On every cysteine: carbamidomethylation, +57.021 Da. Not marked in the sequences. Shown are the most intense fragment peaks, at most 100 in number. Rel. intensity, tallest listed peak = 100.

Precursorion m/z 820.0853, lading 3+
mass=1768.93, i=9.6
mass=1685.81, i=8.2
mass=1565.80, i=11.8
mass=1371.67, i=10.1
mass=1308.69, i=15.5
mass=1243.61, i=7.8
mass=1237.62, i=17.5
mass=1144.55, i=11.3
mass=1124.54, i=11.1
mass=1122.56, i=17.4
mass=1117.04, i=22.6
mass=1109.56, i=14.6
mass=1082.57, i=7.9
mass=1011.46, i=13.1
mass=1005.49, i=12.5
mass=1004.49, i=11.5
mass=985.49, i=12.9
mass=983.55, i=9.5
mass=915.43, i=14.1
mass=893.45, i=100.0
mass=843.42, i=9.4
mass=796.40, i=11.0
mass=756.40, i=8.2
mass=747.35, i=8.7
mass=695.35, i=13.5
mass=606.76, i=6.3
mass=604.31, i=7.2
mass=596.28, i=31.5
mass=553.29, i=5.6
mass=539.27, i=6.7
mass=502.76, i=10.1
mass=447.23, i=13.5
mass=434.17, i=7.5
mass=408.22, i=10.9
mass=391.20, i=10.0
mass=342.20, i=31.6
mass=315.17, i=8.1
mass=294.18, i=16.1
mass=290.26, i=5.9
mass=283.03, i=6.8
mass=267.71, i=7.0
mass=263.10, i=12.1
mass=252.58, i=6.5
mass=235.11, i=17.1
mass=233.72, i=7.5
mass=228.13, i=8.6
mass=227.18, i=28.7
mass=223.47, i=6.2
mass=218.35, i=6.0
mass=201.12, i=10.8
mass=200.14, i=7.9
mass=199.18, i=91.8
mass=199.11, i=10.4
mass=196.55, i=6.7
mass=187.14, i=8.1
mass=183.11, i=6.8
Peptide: none found
Precursor neutral mass: 2457.234 Da

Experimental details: Taxonomy: Sparus aurata. Conditions of this sample: material: liver; trial: net handling; time: 45 days. The protein sample was treated with trypsin for digestion. These spectra were measured on Q Exactive.